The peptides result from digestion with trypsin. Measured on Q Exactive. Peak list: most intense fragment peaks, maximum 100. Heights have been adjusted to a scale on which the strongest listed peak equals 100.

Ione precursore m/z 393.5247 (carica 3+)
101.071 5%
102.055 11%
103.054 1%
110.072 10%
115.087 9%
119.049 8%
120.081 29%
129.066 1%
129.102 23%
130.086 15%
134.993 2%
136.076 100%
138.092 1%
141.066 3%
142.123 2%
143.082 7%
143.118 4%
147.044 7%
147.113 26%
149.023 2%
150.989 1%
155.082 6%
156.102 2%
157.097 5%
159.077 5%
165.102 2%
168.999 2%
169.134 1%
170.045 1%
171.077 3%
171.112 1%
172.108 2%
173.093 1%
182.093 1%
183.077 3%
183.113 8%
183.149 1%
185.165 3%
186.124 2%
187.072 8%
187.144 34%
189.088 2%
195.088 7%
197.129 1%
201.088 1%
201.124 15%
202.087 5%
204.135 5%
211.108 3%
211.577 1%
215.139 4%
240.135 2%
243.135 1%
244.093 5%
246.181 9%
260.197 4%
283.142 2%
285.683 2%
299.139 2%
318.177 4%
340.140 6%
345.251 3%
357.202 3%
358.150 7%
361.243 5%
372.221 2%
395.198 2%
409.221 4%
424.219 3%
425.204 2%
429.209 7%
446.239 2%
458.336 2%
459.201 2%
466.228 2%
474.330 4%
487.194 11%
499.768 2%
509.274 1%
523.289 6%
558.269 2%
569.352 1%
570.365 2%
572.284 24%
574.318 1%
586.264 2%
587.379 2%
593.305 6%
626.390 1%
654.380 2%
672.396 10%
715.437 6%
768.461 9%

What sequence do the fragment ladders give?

Precursor record: m/z 393.5247 | charge 3+ | neutral mass 1177.552 Da.

The y-ion series, read from the C-terminus, with a start of 19.018 (water plus a proton):
y1 147.113: +128.095 = K
y2 204.135: +57.022 = G
y3 318.177: +114.042 = N
y4 446.239: +128.062 = Q
y5 593.305: +147.066 = F
Subtracting the last y ion from MH+: 585.25 = residues not identified by this step

Reading the b ions from the N-terminus, with a proton (1.007) as the start:
b2 195.088: +194.081 = maybe G + H; order not shown
b3 358.150: +163.062 = Y
b4 487.194: +129.044 = E
b5 586.264: +99.070 = V

Result: [194.081]YEVFQNGK, incomplete where a mass is shown.

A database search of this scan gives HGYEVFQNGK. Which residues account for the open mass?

- HG: calculated 194.080, observed 194.081
Calculated mass 1177.552 Da; observed 1177.552 Da.

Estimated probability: 0.99
Fragment annotation: y(1) (147.11), y(2) (204.14), y(3) (318.18), y(4) (446.24), y(5) (593.31), b(2) (195.09), b(3) (358.15), b(4) (487.19), b(5) (586.26), y(1)-H2O (129.10), y(1)-NH3 (130.09), y(2)-H2O (186.12), y(4)-NH3 (429.21), b(3)-H2O (340.14), a(4) (459.20), a(5) (558.27), Imm-Q (101.07), Imm-E (102.06), Imm-H (110.07), Imm-F (120.08), Imm-Y (136.08)